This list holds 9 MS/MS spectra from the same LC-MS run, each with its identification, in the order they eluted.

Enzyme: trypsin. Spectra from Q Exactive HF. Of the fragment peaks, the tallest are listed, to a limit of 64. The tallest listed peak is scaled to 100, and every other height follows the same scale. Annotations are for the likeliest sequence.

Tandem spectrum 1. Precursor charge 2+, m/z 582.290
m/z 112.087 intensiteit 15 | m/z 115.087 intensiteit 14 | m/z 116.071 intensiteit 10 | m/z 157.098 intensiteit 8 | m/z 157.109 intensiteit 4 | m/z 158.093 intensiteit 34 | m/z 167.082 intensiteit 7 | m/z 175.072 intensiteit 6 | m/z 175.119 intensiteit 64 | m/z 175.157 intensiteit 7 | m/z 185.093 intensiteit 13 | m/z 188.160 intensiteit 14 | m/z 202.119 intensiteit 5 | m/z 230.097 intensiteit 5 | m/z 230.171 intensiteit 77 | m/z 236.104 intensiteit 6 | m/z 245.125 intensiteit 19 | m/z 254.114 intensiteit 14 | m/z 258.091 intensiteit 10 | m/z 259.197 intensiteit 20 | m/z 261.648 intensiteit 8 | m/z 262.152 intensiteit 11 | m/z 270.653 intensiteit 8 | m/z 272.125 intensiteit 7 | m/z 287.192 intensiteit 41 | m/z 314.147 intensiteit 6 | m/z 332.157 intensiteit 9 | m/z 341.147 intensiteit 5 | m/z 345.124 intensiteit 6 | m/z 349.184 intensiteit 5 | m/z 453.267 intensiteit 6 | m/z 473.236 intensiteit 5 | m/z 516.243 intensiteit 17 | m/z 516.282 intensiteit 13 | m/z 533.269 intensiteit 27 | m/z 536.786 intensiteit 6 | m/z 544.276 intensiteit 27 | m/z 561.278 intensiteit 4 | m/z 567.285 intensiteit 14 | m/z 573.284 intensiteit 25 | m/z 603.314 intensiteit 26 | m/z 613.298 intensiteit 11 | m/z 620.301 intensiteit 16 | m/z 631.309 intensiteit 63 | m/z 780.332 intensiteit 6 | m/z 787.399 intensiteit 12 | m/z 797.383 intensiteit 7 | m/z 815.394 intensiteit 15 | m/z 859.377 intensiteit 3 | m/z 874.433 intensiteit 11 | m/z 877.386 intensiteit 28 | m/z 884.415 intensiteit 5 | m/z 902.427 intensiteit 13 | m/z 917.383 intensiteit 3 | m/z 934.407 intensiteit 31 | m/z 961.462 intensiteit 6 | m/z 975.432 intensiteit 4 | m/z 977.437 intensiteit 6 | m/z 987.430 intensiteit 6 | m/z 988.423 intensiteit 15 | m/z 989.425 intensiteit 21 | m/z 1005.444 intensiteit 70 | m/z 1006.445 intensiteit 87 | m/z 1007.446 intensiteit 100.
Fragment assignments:
ion	m/z
y1 +R	175.119
y2 +S	262.152
y3 +S	349.184
y5 +PS	533.269
y6 +S	620.301
y7 +C(+57.02)	780.332
y8 +P	877.386
b1 +(+229.16)-G	287.192
b3 +PC(+57.02)	544.276
b4 +S	631.309
b6 +PS	815.394
b7 +S	902.427
y1-18	157.109
y1-17	158.093
y2-17	245.125
y3-17	332.157
y5-17	516.243
y8-18	859.377
b4-18	613.298
b6-18	797.383
b7-18	884.415
a1	259.197
a3	516.282
a4	603.314
a6	787.399
a7	874.433
precursor-18^2	573.284
int(SP-28)	157.098
int(SP-18)	167.082
int(SS)	175.072
int(SP)	185.093
int(PC(+57.02)-28)	230.097
int(SPS-18)	254.114
int(PC(+57.02))	258.091
int(SPS)	272.125
int(PC(+57.02)S)	345.124
imm. R-17	112.087
tag ion	230.171
Leading candidate: (+229.16)-GPC(+57.02)SPSSSR, probability 99%
Modifications: a TMT 6/10/11-plex tag on the N-terminus and carbamidomethylation on C3; Calculated monoisotopic mass: 1162.5604 Da; Bond coverage: 7 of 8; Stretches of unproven order: P5-S6

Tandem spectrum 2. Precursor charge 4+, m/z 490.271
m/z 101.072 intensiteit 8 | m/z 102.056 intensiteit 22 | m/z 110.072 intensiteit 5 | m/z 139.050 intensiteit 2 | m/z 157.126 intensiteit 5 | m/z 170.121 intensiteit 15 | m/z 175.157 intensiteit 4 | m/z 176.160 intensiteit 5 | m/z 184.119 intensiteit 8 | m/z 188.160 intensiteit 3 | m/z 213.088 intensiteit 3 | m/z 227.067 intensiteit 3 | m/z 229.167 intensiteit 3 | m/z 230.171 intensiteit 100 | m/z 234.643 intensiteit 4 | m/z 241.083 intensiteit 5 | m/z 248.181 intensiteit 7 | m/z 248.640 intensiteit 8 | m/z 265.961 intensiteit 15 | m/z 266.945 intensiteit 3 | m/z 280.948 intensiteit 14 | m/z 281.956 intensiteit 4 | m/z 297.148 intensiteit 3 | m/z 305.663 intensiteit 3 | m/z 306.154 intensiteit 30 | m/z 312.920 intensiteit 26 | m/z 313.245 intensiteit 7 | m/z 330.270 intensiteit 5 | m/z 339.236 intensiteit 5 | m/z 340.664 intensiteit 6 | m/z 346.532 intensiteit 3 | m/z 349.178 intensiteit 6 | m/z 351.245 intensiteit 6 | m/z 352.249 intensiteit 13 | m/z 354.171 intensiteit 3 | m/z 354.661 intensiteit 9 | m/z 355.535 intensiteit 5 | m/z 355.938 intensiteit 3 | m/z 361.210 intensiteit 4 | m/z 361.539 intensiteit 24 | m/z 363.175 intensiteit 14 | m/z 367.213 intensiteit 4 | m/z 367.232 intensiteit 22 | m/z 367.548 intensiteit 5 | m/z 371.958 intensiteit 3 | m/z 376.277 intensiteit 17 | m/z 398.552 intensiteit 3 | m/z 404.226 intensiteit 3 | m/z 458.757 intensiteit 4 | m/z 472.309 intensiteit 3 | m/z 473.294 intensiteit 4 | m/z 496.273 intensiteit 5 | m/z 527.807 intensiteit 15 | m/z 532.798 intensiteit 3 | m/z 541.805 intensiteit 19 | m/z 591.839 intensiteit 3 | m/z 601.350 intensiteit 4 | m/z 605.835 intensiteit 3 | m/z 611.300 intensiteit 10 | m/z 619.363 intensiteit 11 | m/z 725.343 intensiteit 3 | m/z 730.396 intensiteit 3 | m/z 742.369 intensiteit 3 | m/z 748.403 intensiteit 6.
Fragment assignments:
ion	m/z
y1 +K(+229.16)	376.277
y3 +EN	619.363
y4 +E	748.403
b1 +(+229.16)-H	367.232
b1^2	184.119
b2 +E	496.273
b2^2	248.640
b3 +D	611.300
b3^2	306.154
b4 +N	725.343
b4^2	363.175
b5^2 +K(+229.16)	541.805
b5^3	361.539
b6^2 +Q	605.835
b6^3	404.226
y2-18	472.309
y2-17	473.294
y3-18	601.350
y4-18	730.396
b3-18^2	297.148
b4-18^2	354.171
b4-17^2	354.661
b5-18^2	532.798
a1	339.236
imm. Q	101.072
imm. E	102.056
imm. H	110.072
tag ion	230.171
Leading candidate: (+229.16)-HEDNK(+229.16)QEENK(+229.16), probability 99%
Modifications: a TMT 6/10/11-plex tag on the N-terminus, a TMT 6/10/11-plex tag on K5 and a TMT 6/10/11-plex tag on K10; Calculated monoisotopic mass: 1957.0474 Da; Bond coverage: 8 of 9; Stretches of unproven order: E8-N9

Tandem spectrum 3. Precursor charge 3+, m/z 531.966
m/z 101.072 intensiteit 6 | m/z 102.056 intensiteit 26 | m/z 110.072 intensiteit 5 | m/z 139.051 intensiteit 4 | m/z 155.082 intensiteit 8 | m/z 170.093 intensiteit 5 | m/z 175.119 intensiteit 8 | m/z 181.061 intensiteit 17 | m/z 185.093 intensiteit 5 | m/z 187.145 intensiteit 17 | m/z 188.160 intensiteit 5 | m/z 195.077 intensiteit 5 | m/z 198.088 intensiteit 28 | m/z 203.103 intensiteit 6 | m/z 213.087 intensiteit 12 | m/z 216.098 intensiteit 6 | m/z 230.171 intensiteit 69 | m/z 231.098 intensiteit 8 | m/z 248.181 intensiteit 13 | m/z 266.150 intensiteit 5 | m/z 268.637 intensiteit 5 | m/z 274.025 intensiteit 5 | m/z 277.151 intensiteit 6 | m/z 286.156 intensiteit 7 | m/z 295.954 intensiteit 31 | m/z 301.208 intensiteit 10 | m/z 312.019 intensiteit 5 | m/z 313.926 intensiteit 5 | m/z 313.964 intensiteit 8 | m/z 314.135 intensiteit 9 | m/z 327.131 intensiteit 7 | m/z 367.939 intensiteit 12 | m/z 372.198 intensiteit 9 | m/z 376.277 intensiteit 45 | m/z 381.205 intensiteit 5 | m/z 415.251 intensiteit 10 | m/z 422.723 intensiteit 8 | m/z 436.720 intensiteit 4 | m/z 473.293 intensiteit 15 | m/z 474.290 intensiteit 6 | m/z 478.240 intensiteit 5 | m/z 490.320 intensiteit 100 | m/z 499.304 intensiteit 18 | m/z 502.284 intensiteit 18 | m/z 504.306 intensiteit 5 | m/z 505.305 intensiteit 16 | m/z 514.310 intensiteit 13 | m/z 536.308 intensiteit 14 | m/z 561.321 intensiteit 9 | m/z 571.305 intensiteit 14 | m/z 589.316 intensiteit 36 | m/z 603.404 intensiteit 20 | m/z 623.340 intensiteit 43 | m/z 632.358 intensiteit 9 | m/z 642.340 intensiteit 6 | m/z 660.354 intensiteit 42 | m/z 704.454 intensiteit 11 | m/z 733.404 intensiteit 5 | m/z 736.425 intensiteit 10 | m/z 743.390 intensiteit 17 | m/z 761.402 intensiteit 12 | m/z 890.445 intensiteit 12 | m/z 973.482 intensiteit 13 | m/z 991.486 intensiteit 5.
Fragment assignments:
ion	m/z
y1 +K(+229.16)	376.277
y2 +N	490.320
y3 +I	603.404
y4 +T	704.454
b1 +(+229.16)-A	301.208
b2 +N	415.251
b3 +S	502.284
b4 +S	589.316
b5 +A	660.354
b6 +T	761.402
b7 +E	890.445
b8 +T	991.486
y2-17	473.293
b4-18	571.305
b5-18	642.340
b6-18	743.390
b8-18	973.482
a3	474.290
a4	561.321
a5	632.358
a6	733.404
int(TE-28)	203.103
int(TE-18)	213.087
int(TE)	231.098
imm. E	102.056
tag ion	230.171
Leading candidate: (+229.16)-ANSSATETINK(+229.16), probability 99%
Modifications: a TMT 6/10/11-plex tag on the N-terminus and a TMT 6/10/11-plex tag on K11; Calculated monoisotopic mass: 1592.8775 Da; Bond coverage: 10 of 10; Stretches of unproven order: none

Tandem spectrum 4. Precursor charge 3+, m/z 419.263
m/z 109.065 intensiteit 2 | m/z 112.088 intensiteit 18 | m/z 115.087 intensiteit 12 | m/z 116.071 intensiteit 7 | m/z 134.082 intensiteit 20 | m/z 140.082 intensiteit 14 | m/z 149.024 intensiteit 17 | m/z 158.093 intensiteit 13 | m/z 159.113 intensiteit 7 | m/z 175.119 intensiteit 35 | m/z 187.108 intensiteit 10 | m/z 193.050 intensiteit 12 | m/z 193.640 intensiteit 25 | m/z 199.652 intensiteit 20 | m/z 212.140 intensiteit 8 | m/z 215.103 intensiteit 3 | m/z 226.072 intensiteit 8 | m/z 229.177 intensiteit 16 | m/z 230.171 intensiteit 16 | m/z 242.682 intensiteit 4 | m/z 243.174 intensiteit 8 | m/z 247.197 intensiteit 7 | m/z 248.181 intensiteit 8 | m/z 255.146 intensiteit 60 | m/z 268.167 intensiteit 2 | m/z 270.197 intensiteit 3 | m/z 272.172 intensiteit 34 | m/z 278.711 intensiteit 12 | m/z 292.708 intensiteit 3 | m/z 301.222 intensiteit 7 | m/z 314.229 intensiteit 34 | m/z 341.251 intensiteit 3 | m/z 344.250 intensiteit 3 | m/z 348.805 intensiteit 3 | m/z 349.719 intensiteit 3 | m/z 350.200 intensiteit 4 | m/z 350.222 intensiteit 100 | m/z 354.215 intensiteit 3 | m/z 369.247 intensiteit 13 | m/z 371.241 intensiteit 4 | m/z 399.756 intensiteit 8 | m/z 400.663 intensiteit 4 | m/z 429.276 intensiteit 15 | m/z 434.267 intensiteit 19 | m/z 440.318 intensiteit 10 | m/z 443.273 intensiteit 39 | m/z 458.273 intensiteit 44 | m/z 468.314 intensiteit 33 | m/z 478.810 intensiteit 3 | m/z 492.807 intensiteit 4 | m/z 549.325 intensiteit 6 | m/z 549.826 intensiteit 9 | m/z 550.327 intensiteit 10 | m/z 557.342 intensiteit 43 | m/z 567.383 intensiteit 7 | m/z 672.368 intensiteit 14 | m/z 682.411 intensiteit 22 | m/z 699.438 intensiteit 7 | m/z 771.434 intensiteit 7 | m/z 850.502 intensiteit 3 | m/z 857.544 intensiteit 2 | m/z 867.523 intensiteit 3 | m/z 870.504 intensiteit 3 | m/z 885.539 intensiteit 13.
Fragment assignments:
ion	m/z
y1 +R	175.119
y2 +P	272.172
y3 +V	371.241
y4 +S	458.273
y5 +V	557.342
y6 +D	672.368
y7 +V	771.434
y8 +V	870.504
b1^2 +(+229.16)-R	193.640
b2^2 +V	243.174
b3^2 +V	292.708
b4 +D	699.438
b4^2	350.222
b5^2 +V	399.756
b6 +S	885.539
b6^2	443.273
b7^2 +V	492.807
y1-17	158.093
y2-17	255.146
y3-17	354.215
b2-17	468.314
b3-17	567.383
b4-17	682.411
b6-18	867.523
b6-18^2	434.267
a6	857.544
int(VS-28)	159.113
int(VS)	187.108
int(VD)	215.103
imm. R-17	112.088
tag ion	230.171
Leading candidate: (+229.16)-RVVDVSVPR, probability 99%
Modifications: a TMT 6/10/11-plex tag on the N-terminus; Calculated monoisotopic mass: 1254.7611 Da; Bond coverage: 8 of 8; Stretches of unproven order: none

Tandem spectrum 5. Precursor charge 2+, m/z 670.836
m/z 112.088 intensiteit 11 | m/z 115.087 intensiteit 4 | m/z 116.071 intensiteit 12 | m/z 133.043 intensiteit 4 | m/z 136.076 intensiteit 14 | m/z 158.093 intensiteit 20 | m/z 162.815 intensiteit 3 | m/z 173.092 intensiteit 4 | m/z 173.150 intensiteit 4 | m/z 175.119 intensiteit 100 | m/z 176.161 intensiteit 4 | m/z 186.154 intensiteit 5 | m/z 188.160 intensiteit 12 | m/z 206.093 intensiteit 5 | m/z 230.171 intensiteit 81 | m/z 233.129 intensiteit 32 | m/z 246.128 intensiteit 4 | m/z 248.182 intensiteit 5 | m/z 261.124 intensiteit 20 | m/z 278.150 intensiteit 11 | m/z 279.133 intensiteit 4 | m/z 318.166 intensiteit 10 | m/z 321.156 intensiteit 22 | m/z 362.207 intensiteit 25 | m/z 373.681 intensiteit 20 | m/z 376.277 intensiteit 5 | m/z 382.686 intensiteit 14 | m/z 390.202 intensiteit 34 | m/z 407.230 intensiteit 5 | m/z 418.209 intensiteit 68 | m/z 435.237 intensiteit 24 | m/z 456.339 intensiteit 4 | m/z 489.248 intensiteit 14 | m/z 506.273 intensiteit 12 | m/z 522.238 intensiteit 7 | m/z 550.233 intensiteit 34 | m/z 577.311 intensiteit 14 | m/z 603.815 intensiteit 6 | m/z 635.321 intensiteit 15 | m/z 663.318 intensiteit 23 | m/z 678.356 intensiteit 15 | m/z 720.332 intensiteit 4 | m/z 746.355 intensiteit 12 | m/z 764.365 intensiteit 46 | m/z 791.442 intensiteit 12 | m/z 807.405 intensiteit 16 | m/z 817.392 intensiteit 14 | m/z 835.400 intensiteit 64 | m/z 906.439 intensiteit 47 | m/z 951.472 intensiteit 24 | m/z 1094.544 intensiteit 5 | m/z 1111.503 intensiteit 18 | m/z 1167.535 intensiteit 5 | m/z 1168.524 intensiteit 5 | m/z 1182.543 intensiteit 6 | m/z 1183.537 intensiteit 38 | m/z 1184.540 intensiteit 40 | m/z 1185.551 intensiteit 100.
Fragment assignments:
ion	m/z
y1 +R	175.119
y3 +PY	435.237
y4 +A	506.273
y5 +A	577.311
y6 +T	678.356
y7 +I	791.442
y8 +C(+57.02)	951.472
b1 +(+229.16)-C(+57.02)	390.202
b2 +C(+57.02)	550.233
b3 +I	663.318
b4 +T	764.365
b5 +A	835.400
b6 +A	906.439
y1-17	158.093
y2-17	321.156
y3-17	418.209
y4-17	489.248
b4-18	746.355
b5-18	817.392
a1	362.207
a2	522.238
a3	635.321
a5	807.405
int(TA)	173.092
int(PY-28)	233.129
int(PY)	261.124
imm. R-17	112.088
imm. C(cam)	133.043
imm. Y	136.076
tag ion	230.171
Leading candidate: (+229.16)-C(+57.02)C(+57.02)ITAAPYR, probability 99%
Modifications: a TMT 6/10/11-plex tag on the N-terminus, carbamidomethylation on C1 and carbamidomethylation on C2; Calculated monoisotopic mass: 1339.6580 Da; Bond coverage: 7 of 8; Stretches of unproven order: P7-Y8

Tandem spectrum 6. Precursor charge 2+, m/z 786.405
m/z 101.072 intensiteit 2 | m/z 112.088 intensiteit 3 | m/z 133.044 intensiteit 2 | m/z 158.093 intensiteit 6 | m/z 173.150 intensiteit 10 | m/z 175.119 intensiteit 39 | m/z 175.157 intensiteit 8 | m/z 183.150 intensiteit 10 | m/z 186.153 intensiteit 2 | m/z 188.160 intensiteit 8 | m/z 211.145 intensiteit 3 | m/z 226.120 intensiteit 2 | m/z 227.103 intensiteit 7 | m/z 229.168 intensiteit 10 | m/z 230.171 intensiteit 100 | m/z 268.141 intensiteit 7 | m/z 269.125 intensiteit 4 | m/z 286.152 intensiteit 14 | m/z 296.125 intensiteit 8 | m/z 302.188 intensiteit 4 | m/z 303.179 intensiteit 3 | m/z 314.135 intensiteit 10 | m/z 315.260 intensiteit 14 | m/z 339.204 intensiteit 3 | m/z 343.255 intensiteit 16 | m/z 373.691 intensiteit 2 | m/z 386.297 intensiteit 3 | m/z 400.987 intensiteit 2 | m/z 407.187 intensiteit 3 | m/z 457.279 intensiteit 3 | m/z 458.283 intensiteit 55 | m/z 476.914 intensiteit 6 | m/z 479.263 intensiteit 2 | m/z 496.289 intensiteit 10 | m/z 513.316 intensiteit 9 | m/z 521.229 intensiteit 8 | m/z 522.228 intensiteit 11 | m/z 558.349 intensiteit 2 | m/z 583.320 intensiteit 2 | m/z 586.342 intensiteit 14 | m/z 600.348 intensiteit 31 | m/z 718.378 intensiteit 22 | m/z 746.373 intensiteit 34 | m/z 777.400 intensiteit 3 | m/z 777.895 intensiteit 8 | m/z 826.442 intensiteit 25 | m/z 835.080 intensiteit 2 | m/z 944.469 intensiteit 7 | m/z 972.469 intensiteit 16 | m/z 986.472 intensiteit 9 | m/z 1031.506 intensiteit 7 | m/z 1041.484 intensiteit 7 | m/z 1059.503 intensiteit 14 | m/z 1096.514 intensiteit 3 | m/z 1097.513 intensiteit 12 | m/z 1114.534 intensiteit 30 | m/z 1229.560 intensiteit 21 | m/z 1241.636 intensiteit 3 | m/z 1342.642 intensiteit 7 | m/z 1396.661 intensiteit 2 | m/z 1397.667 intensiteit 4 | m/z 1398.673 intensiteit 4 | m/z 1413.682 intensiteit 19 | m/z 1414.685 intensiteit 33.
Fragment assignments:
ion	m/z
y1 +R	175.119
y2 +Q	303.179
y4 +PL	513.316
y5 +S	600.348
y7 +PE	826.442
y8 +C(+57.02)	986.472
y9 +Q	1114.534
y10 +D	1229.560
b1 +(+229.16)-L	343.255
b2 +D	458.283
b3 +Q	586.342
b4 +C(+57.02)	746.373
b6 +PE	972.469
b7 +S	1059.503
y1-17	158.093
y2-17	286.152
y4-17	496.289
y5-17	583.320
y9-18	1096.514
y9-17	1097.513
b7-18	1041.484
a1	315.260
a3	558.349
a4	718.378
a6	944.469
a7	1031.506
precursor-18^2	777.400
precursor-17^2	777.895
int(PL-28)	183.150
int(PL)	211.145
int(PE)	227.103
int(PES-18)	296.125
int(PES)	314.135
int(PLQ)	339.204
imm. Q	101.072
imm. R-17	112.088
imm. C(cam)	133.044
tag ion	230.171
Leading candidate: (+229.16)-LDQC(+57.02)PESPLQR, probability 99%
Modifications: a TMT 6/10/11-plex tag on the N-terminus and carbamidomethylation on C4; Calculated monoisotopic mass: 1570.7976 Da; Bond coverage: 8 of 10; Stretches of unproven order: P5-E6, P8-L9

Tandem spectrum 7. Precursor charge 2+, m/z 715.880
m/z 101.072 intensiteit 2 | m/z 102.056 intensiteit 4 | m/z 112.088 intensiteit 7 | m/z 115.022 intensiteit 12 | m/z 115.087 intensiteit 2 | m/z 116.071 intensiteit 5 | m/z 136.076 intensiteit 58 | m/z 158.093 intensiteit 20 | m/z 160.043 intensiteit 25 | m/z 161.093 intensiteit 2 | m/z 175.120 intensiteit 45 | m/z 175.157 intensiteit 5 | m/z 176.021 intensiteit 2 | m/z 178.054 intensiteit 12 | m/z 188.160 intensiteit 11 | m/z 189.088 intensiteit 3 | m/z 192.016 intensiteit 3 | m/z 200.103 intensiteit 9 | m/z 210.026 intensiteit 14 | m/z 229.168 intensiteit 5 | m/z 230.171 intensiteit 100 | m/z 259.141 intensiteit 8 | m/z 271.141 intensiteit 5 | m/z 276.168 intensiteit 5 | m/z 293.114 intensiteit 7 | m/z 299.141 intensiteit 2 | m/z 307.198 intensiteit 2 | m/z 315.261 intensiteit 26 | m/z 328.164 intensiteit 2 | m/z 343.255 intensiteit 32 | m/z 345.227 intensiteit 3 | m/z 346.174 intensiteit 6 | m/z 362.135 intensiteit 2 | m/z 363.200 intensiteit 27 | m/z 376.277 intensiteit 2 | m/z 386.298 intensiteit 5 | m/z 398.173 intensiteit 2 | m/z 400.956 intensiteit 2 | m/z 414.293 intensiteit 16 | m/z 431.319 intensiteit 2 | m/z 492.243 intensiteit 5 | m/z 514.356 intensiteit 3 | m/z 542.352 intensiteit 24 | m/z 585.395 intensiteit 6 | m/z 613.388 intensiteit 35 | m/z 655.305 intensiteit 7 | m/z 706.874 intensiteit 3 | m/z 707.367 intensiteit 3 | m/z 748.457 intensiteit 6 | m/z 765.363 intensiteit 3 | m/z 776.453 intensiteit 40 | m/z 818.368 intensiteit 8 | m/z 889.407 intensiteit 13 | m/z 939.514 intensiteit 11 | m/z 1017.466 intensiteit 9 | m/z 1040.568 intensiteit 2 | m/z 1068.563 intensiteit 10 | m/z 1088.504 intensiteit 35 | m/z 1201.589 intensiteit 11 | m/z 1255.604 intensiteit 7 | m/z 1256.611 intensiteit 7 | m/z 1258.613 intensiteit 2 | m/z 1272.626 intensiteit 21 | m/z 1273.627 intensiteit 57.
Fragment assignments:
ion	m/z
y1 +R	175.120
y2 +T	276.168
y3 +S	363.200
y4 +E	492.243
y5 +Y	655.305
y6 +Y	818.368
y7 +A	889.407
y8 +Q	1017.466
y9 +A	1088.504
b1 +(+229.16)-L	343.255
b2 +A	414.293
b3 +Q	542.352
b4 +A	613.388
b5 +Y	776.453
b6 +Y	939.514
b7 +E	1068.563
y1-17	158.093
y2-17	259.141
y3-17	346.174
a1	315.261
a2	386.298
a3	514.356
a4	585.395
a5	748.457
a7	1040.568
precursor-18^2	706.874
precursor-17^2	707.367
int(ST-28)	161.093
int(ST)	189.088
int(AQ)	200.103
int(AQA)	271.141
int(YE)	293.114
int(AYY)	398.173
imm. Q	101.072
imm. E	102.056
imm. R-17	112.088
imm. Y	136.076
tag ion	230.171
Leading candidate: (+229.16)-LAQAYYESTR, probability 99%
Modifications: a TMT 6/10/11-plex tag on the N-terminus; Calculated monoisotopic mass: 1429.7404 Da; Bond coverage: 9 of 9; Stretches of unproven order: none

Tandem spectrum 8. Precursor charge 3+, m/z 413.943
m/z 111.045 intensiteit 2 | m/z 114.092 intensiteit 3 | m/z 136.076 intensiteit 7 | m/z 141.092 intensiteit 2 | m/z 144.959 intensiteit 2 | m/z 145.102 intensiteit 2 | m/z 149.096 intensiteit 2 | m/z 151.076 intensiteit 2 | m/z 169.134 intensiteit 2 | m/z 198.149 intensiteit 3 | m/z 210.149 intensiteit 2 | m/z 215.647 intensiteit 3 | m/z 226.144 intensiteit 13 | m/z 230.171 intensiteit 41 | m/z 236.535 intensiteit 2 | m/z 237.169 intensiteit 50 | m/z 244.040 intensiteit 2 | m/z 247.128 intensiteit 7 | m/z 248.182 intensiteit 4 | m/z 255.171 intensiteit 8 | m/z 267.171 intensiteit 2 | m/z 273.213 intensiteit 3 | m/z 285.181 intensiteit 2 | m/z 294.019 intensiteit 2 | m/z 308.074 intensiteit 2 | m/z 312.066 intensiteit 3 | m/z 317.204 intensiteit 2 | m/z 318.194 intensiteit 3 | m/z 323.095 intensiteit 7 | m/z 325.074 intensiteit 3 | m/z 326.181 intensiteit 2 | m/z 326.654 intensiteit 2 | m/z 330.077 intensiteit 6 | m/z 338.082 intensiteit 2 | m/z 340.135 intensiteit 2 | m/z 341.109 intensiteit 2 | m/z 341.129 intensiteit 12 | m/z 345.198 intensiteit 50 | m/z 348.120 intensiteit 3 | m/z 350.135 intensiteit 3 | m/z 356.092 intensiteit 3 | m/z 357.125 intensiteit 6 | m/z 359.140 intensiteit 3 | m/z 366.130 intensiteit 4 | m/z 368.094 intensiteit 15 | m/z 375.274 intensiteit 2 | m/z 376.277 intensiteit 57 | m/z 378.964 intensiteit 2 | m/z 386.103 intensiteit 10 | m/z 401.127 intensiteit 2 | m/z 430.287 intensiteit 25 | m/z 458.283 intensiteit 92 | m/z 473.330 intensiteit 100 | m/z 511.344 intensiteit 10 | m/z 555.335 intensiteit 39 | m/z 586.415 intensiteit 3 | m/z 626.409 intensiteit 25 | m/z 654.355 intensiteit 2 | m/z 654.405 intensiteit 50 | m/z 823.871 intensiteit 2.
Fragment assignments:
ion	m/z
y1 +K(+229.16)	376.277
y2 +P	473.330
y2^2	237.169
y3 +L	586.415
b1 +(+229.16)-D	345.198
b2 +I	458.283
b3 +P	555.335
b4 +V	654.405
a1	317.204
a2	430.287
a4	626.409
tag ion	230.171
Leading candidate: (+229.16)-DIPVLPK(+229.16), probability 98%
Modifications: a TMT 6/10/11-plex tag on the N-terminus and a TMT 6/10/11-plex tag on K7; Calculated monoisotopic mass: 1238.8004 Da; Bond coverage: 6 of 6; Stretches of unproven order: none

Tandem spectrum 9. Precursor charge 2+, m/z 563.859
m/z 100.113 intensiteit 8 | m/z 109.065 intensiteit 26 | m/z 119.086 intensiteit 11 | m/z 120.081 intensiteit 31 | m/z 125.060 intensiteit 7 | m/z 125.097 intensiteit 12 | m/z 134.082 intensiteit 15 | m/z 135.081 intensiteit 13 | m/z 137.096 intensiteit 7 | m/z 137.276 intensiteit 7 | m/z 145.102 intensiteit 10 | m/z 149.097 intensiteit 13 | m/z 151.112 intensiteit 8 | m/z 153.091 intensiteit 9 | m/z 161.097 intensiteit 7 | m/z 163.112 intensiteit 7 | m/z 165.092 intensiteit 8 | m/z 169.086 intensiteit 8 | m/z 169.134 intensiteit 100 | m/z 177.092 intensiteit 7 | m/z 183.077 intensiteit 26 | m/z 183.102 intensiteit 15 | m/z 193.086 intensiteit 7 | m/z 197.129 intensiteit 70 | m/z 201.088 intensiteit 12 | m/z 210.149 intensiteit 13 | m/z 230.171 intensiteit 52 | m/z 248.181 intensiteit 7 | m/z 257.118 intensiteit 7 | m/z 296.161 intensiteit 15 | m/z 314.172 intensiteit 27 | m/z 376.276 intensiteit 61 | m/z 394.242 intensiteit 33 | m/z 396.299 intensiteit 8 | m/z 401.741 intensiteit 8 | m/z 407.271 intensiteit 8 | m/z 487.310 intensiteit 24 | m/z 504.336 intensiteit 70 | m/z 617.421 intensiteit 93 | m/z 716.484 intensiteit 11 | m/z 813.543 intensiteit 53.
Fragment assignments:
ion	m/z
y1 +K(+229.16)	376.276
y2 +Q	504.336
y3 +L	617.421
y4 +V	716.484
y5 +P	813.543
y5^2	407.271
b2 +(+42.01)-AS	201.088
b3 +L	314.172
y2-17	487.310
b2-18	183.077
b3-18	296.161
int(PV-28)	169.134
int(PV)	197.129
tag ion	230.171
Leading candidate: (+42.01)-ASLPVLQK(+229.16), probability 99%
Modifications: acetylation on the N-terminus and a TMT 6/10/11-plex tag on K8; Calculated monoisotopic mass: 1125.6961 Da; Bond coverage: 6 of 7; Stretches of unproven order: A1-S2